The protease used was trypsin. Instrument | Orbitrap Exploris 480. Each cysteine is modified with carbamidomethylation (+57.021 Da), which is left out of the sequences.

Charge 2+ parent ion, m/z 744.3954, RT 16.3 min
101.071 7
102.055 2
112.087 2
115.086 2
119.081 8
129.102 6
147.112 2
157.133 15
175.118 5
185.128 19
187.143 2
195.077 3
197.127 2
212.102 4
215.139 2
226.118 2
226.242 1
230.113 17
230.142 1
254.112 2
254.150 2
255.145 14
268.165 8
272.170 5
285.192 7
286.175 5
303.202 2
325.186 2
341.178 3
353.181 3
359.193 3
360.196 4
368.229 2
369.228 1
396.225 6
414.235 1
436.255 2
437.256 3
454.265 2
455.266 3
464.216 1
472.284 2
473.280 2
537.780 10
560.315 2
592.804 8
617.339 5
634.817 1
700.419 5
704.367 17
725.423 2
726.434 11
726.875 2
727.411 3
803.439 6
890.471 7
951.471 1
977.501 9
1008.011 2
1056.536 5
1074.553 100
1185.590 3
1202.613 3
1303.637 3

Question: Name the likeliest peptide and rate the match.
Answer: ALTQPSSVSGSLGQR - firm

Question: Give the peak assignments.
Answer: immonium Q 101.071, immonium R-NH3 112.087, a2 157.133, y1 175.118, b2 185.128, LT-CO internal 187.143, LT-H2O internal 197.127, TQ-H2O internal 212.102, LT internal 215.139, QP internal 226.118, TQ internal 230.113, b3-H2O 268.165, b3 286.175, y3 360.196, b4-H2O 396.225, b4 414.235, y4 473.280, y11++ 537.780, y5 560.315, y12-H2O++ 592.804, y6 617.339, y7 704.367, y8 803.439, y9 890.471, y10 977.501, y11-H2O 1056.536, y11 1074.553, y12 1202.613

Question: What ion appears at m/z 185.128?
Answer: Identity of m/z 185.128: b2 - the first 2 residues (AL), charge 1+.

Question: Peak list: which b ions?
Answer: b2, b3 and b4.

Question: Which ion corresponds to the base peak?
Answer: m/z 1074.553 is y11: the last 11 residues (PSSVSGSLGQR), charge 1+.

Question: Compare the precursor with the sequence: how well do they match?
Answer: The theoretical m/z is 744.3943, which gives an error of +1.5 ppm.